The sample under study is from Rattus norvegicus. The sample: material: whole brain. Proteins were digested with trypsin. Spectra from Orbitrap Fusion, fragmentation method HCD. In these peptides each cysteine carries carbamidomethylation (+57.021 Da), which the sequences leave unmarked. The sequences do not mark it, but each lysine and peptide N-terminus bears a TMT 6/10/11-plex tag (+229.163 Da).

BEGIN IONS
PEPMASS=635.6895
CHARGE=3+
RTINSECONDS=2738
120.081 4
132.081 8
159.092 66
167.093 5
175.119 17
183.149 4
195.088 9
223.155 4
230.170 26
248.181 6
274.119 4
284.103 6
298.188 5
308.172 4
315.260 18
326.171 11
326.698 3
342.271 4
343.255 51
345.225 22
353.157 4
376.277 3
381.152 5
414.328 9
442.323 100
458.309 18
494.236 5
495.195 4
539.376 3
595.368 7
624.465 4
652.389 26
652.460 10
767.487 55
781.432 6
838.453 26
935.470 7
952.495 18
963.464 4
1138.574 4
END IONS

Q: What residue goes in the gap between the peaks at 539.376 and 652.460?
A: The peaks are 113.084 apart, matching leucine or isoleucine (L/I) with residue mass 113.084.

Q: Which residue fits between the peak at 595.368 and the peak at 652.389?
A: The separation is 57.021, consistent with glycine (G) at residue mass 57.021.

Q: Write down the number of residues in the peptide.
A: It contains 15 residues.

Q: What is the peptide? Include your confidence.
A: IVPLDWNGEGHIGLR [almost certain]

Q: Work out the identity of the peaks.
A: imm(W) = 159.092, int GH-CO = 167.093, y(1)+ = 175.119, int GH = 195.088, tag ion = 230.170, y(5)++ = 298.188, int GHI = 308.172, a(1)+ = 315.260, int PLD = 326.171, y(6)++ = 326.698, b(1)+ = 343.255, y(3)+ = 345.225, int GEGH = 381.152, a(2)+ = 414.328, b(2)+ = 442.323, y(4)+ = 458.309, b(3)+ = 539.376, y(5)+ = 595.368, a(4)+ = 624.465, y(6)+ = 652.389, b(4)+ = 652.460, b(5)+ = 767.487, y(7)+ = 781.432, y(8)+ = 838.453, y(9)-NH3+ = 935.470, y(9)+ = 952.495, y(10)+ = 1138.574

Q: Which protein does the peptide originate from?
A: Contactin associated protein 2 (Cntnap2, A0A8I6GH02), residues 161 to 175.

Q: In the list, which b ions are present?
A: b1, b2, b3, b4 and b5.